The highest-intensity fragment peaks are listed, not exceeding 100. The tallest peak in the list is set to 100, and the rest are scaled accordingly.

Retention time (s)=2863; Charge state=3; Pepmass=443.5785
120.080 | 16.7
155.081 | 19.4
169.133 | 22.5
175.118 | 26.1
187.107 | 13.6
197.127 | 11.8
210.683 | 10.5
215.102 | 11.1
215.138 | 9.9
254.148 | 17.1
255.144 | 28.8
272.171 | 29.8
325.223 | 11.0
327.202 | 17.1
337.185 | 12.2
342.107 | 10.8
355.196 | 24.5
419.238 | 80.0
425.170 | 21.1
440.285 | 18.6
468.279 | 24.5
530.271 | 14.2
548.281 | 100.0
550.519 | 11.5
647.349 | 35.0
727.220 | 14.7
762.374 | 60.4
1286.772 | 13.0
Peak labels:
- y_1, 175.118
- y_2, 272.171
- y_3, 419.238
- y_4, 548.281
- y_5, 647.349
- y_6, 762.374
- b_2, 215.138
- b_5, 468.279
- y_2-NH3, 255.144
- y_4-H2O, 530.271
- b_2-H2O, 197.127
- b_3-H2O, 254.148
- a_5, 440.285
- GP internal, 155.081
- VD-CO internal, 187.107
- VD internal, 215.102
- TGPV internal, 355.196
- Imm-F, 120.080
Putative peptide: ITGPVVDVEFPR
Est. probability: 0.99
Mods: none
Elemental formula: C61H97N15O18
Monoisotopic mass: 1327.7136 Da
Precursor error: +0.1 ppm
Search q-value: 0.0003
Measured neutral mass: 1327.714 Da

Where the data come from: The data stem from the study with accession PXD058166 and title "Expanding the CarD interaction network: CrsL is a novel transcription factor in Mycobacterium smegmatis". This sample is of Mycolicibacterium smegmatis origin. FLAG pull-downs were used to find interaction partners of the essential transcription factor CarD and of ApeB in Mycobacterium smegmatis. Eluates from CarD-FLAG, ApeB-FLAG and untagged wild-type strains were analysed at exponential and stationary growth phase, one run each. The digesting enzyme was trypsin. Fragment spectra were generated by HCD and measured on Orbitrap Fusion Lumos.